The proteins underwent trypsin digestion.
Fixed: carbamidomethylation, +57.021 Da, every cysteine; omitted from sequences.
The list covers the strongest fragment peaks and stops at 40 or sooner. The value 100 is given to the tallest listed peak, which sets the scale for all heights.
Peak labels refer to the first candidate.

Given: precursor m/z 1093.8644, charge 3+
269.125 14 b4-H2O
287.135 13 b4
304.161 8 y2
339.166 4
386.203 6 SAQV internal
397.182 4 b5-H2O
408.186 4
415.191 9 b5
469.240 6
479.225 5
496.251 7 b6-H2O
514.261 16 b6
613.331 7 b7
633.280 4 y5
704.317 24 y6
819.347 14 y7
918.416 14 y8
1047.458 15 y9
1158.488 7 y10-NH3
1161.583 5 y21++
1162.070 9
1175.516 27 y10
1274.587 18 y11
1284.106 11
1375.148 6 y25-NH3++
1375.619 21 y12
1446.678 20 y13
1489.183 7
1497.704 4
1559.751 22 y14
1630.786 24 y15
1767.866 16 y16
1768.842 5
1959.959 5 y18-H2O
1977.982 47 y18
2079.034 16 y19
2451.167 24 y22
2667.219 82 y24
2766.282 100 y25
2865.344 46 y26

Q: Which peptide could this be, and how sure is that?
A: GASAQVVTDEGWTPLHALATVQEVDAAEEER (99%)

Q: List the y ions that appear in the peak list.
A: y2, y5, y6, y7, y8, y9, y10, y11, y12, y13, y14, y15, y16, y18, y19, y21, y22, y24, y25 and y26.

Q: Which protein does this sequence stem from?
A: Ankyrin repeat protein (SMACR_02288, A0A8S8ZLB1), residues 426 to 456.